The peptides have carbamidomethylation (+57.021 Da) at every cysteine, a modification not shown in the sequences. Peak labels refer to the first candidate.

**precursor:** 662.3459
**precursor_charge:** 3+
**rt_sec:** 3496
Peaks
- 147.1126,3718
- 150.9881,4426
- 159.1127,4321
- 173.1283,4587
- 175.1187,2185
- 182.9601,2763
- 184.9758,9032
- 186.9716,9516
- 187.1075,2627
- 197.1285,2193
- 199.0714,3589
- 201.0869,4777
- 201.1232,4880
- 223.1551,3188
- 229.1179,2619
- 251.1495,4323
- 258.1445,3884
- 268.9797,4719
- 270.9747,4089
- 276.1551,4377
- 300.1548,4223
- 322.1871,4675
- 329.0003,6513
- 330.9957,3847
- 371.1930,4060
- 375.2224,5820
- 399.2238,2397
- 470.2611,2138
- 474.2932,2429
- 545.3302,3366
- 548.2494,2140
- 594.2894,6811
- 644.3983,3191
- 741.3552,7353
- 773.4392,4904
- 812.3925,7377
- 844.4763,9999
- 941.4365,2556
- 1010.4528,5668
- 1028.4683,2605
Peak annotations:
147.1126,y1
276.1551,y2
375.2224,y3
474.2932,y4
545.3302,y5
644.3983,y6
773.4392,y7
844.4763,y8
251.1495,b2
594.2894,b5
741.3552,b6
812.3925,b7
941.4365,b8
1028.4683,b9
258.1445,y2-H2O
1010.4528,b9-H2O
223.1551,a2
173.1283,int. SL-CO
201.0869,int. AE
201.1232,int. SL
229.1179,int. LD
300.1548,int. AEV
371.1930,int. AEVA
399.2238,int. EVAV
Peptide: HILDDFAESLAEVAVVEK
Match probability: 0.99
Runners-up: n/a
Modifications: none
Formula: C89H141N21O30
Error: +0.3 ppm
Intensity explained: 61%
Bonds covered: 14 of 17
Protein match: Translation initiation factor IF-3 (infC, C7GFZ7)
Position in protein: 130-147
Protein's organism: Roseburia intestinalis
Order not shown by the fragments: H1-I2, L3-D5

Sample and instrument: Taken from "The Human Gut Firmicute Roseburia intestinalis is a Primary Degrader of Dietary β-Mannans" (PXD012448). The sample originates from Roseburia intestinalis L1-82. Sample details: strain: L1-82; genome: PRJNA30005; medium: YCFA with 0.5% acetylated galactoglucomannan; time: mid-exponential phase. Cleavage enzyme: trypsin. MS instrument: Q Exactive | fragmentation: HCD.